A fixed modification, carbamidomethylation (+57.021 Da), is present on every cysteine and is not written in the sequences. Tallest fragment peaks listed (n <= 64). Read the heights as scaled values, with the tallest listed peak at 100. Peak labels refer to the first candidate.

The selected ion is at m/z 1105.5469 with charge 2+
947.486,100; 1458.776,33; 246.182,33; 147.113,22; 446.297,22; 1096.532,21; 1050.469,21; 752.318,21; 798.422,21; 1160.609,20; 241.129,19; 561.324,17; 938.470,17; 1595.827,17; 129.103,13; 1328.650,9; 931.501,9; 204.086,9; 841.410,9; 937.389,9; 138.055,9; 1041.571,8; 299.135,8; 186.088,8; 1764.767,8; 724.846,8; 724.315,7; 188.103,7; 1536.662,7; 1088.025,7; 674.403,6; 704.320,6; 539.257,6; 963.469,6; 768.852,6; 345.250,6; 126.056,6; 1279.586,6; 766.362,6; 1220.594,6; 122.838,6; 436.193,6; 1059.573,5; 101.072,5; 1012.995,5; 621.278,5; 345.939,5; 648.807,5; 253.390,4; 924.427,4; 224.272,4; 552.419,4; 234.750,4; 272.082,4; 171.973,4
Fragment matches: y17^2 = 947.486; y13 = 1458.776; y2 = 246.182; y1 = 147.113; y4 = 446.297; precursor-18^2 = 1096.532; b11 = 1050.469; b8 = 752.318; y14^2 = 798.422; y10 = 1160.609; y5 = 561.324; y17-18^2 = 938.470; y14 = 1595.827; y1-18 = 129.103; y8 = 931.501; b10 = 937.389; y9-18 = 1041.571; int P[Oxidation]GQ = 299.135; b3 = 186.088; b17 = 1764.767; a8 = 724.315; b15 = 1536.662; y6 = 674.403; b14^2 = 704.320; b15^2 = 768.852; y3 = 345.250; b13 = 1279.586; int P[Oxidation]GQH = 436.193; y9 = 1059.573; a2 = 101.072; y18^2 = 1012.995; b18-18^2 = 924.427
Match: GAGMP[Oxidation]GQHGQITQQELDTVVK (65%); alternatively GAGM[Oxidation]PGQHGQITQQELDTVVK (35%)
Protein's organism: Homo sapiens; Measured neutral mass: 2209.079 Da

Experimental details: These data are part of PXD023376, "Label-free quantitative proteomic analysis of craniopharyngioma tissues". Material from Homo sapiens was analysed. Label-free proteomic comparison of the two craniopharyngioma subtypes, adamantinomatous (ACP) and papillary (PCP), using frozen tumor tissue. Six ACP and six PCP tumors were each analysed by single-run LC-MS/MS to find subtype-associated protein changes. For digestion, trypsin was used. Fragmentation: HCD; instrument: Q Exactive Plus.